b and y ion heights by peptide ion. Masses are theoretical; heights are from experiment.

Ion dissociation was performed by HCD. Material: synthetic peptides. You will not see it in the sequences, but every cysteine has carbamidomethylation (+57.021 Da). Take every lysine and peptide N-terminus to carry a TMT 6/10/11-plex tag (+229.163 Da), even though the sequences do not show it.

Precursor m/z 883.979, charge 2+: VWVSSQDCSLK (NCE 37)
329.239 100 b1
376.276 66 y1
489.360 22 y2
515.318 71 b2
576.392 18 y3
614.386 41 b3
701.418 18 b4
736.422 48 y4
788.450 8 b5
851.449 19 y5
916.509 5 b6
979.508 9 y6
1031.536 21 b7
1066.540 16 y7
1153.572 40 y8
1191.567 5 b8
1252.641 19 y9
1278.599 6 b9
1391.683 4 b10
1438.720 24 y10

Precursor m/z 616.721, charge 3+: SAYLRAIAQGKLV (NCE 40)
231.170 37 y2
317.202 31 b1
388.239 60 b2
410.748 39 b5++
502.808 17 b7++
538.327 25 b8++
551.303 100 b3
630.867 22 b10++
645.450 83 y4
649.430 15 y10++
664.387 45 b4
766.480 19 y12++
773.508 67 y5
809.496 20 b11++
844.545 84 y6
957.629 25 y7
1028.667 29 y8

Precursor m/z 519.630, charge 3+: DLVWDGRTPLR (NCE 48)
175.119 71 y1
193.132 4 y3++
288.203 5 y2
321.706 2 y5++
345.197 100 b1
350.217 48 y6++
385.256 27 y3
458.281 61 b2
486.303 13 y4
536.293 3 b7++
550.304 1 y9++
557.350 24 b3
606.846 2 y10++
743.429 1 b4
858.456 5 b5

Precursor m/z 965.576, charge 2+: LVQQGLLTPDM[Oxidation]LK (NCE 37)
343.254 100 b1
376.276 56 y1
442.323 72 b2
489.360 19 y2
570.381 53 b3
636.395 13 y3
698.440 33 b4
751.422 1 y4
755.461 39 b5
848.475 18 y5
868.545 47 b6
949.523 7 y6
981.629 37 b7
1062.607 3 y7
1082.677 31 b8
1232.712 3 y9
1294.757 11 b10
1360.771 1 y10
1488.829 1 y11

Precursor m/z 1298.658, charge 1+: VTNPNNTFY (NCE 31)
329.150 2 y2
329.239 37 b1
430.286 39 b2
544.329 100 b3
641.382 13 b4
755.425 18 b5
869.468 39 b6
970.516 28 b7
1117.584 19 b8

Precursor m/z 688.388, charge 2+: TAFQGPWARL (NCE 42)
132.102 3 y1
288.203 11 y2
331.218 51 b1
359.240 8 y3
402.255 61 b2
545.319 2 y4
549.323 57 b3
622.841 7 b9++
642.372 11 y5
677.382 47 b4
699.394 22 y6
734.403 100 b5
827.452 10 y7
831.456 4 b6
974.521 13 y8
1017.536 8 b7
1045.558 19 y9

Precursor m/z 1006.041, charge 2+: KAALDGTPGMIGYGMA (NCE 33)
221.095 13 y2
278.117 23 y3
441.180 3 y4
498.202 3 y5
587.428 17 b1
606.871 3 b8++
611.286 6 y6
635.382 100 b9++
658.465 8 b2
700.902 99 b10++
729.502 7 b3
757.444 51 b11++
785.955 67 b12++
842.586 8 b4
867.487 13 b13++
895.997 23 b14++
896.400 11 y9
957.613 35 b5
961.518 4 b15++
1014.635 10 b6
1115.682 55 b7
1269.757 8 b9
1400.797 15 b10
1513.881 5 b11
1570.903 2 b12

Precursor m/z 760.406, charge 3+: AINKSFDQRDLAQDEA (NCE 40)
301.207 42 b1
414.291 23 b2
443.300 14 b4++
486.816 18 b5++
528.334 8 b3
560.350 17 b6++
617.863 100 b7++
681.893 15 b8++
759.943 11 b9++
817.457 10 b10++
873.999 4 b11++
1031.060 6 b14++
1045.491 39 y9
1394.618 6 y12

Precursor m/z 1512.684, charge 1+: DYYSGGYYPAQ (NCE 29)
147.076 3 y1
218.114 2 y2
315.166 18 y3
345.197 13 b1
478.230 9 y4
508.260 14 b2
671.324 22 b3
758.356 17 b4
815.377 11 b5
872.399 30 b6
1035.462 83 b7
1198.525 100 b8
1295.578 3 b9
1366.615 14 b10

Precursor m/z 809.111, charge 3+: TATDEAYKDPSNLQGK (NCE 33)
331.218 8 b1
376.276 5 y1
402.255 5 b2
433.297 14 y2
486.787 2 y7++
503.303 3 b3
561.356 10 y3
618.330 18 b4
669.869 9 b8++
674.440 5 y4
722.930 4 y9++
727.382 100 b9++
747.372 7 b5
788.483 4 y5
804.461 4 y10++
818.409 6 b6
819.425 5 b11++
839.980 6 y11++
875.515 2 y6
876.446 8 b12++
904.501 10 y12++
932.988 4 b13++
962.015 1 y13++
972.568 54 y7
981.473 4 b7
997.018 4 b14++
1012.539 3 y14++
1048.057 4 y15++
1087.594 4 y8
1453.757 4 b9

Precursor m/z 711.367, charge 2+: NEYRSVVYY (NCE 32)
182.081 13 y1
344.213 12 b1
345.145 39 y2
396.714 21 b4++
440.230 20 b5++
473.256 41 b2
489.764 36 b6++
539.298 76 b7++
620.830 100 b8++
636.319 14 b3
786.414 9 y6
792.420 3 b4
879.452 3 b5
949.478 66 y7
978.521 15 b6
1077.589 34 b7
1078.520 22 y8
1240.652 6 b8

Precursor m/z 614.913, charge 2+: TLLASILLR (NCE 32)
175.119 100 y1
288.203 5 y2
331.218 37 b1
401.287 4 y3
444.302 29 b2
514.371 3 y4
557.386 24 b3
601.403 11 y5
628.423 19 b4
672.440 27 y6
715.455 36 b5
785.524 28 y7
828.539 45 b6
898.608 36 y8
941.623 51 b7
1054.707 21 b8

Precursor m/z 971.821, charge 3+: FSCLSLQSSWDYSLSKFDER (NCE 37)
175.119 24 y1
304.162 100 y2
377.239 16 b1
419.188 3 y3
464.271 10 b2
505.777 2 y6++
562.319 1 y7++
566.257 4 y4
605.835 3 y8++
624.301 21 b3
687.367 25 y9++
737.385 15 b4
744.880 2 y10++
824.417 25 b5
837.920 3 y11++
881.436 2 y12++
923.515 2 y5
924.952 2 y13++
937.501 13 b6
988.981 1 y14++
1010.547 6 y6
1045.523 2 y15++
1065.560 10 b7
1089.039 1 y16++
1123.631 3 y7
1152.592 4 b8
1210.663 5 y8
1239.624 2 b9
1269.113 3 y19++
1305.651 5 b18++
1370.172 2 b19++
1373.726 4 y9
1488.753 2 y10
1540.730 3 b11
1674.833 1 y11

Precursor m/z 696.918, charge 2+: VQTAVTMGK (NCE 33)
329.239 84 b1
376.276 39 y1
433.297 46 y2
457.297 73 b2
558.345 37 b3
564.338 46 y3
629.382 78 b4
665.385 100 y4
728.450 80 b5
764.454 48 y5
829.498 35 b6
835.491 45 y6
936.539 53 y7
960.539 15 b7
1017.560 22 b8
1064.597 91 y8